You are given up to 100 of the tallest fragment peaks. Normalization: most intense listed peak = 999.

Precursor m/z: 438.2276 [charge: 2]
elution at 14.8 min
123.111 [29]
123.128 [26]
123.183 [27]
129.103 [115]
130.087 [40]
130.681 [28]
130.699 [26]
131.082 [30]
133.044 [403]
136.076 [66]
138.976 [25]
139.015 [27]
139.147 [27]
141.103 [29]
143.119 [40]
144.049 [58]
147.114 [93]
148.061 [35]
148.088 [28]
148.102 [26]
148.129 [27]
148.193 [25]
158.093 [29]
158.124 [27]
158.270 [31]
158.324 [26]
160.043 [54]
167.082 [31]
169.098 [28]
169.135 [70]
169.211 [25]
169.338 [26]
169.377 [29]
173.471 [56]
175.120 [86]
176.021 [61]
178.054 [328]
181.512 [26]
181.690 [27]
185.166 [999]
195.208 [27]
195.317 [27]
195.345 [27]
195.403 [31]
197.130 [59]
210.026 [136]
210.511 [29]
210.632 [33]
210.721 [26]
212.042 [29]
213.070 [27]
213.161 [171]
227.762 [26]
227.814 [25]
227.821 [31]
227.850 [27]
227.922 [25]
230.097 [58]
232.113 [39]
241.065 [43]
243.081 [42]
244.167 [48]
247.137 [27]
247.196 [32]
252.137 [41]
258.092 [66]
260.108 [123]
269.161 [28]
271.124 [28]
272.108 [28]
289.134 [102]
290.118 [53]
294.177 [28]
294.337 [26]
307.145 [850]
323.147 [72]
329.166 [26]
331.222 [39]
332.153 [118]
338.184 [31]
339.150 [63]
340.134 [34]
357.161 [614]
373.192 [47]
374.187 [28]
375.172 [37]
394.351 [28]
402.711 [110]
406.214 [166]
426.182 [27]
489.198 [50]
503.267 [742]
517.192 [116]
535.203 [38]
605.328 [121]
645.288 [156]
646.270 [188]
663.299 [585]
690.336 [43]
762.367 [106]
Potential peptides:
* LVC(cam)PVC(cam)K [confident]
Modified residues: carbamidomethylation on C3 and carbamidomethylation on C6
Elemental formula: C37H66N10O10S2
Theoretical neutral mass: 874.4405 Da
Intensity explained: 65%
Cleavages seen: 6 of 6
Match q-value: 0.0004
Observed mass: 874.441 Da
Annotated peaks: 129.10 (y1-H2O), 130.09 (y1-NH3), 133.04 (imm. C(cam)), 147.11 (y1), 169.14 (int. PV-CO), 185.17 (a2), 197.13 (int. PV), 213.16 (b2), 230.10 (int. C(cam)P-CO), 232.11 (int. VC(cam)-CO), 252.14 (y4²⁺), 258.09 (int. C(cam)P), 260.11 (int. VC(cam)), 289.13 (y2-H2O), 290.12 (y2-NH3), 307.15 (y2), 332.15 (y5²⁺), 357.16 (int. VC(cam)P), 373.19 (b3), 406.21 (y3), 503.27 (y4), 517.19 (int. C(cam)PVC(cam)), 646.27 (y5-NH3), 663.30 (y5), 762.37 (y6)

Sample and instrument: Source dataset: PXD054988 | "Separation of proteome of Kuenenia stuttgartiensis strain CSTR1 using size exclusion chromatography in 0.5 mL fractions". Source organism: Candidatus Kuenenia stuttgartensis. Recorded for this sample: run type: fraction series; strain: CSTR1; material: cell extract; extract: size exclusion fraction F18 (0.5 mL); fraction: F18. Digest: trypsin. How were the spectra acquired? On Orbitrap Fusion, using HCD.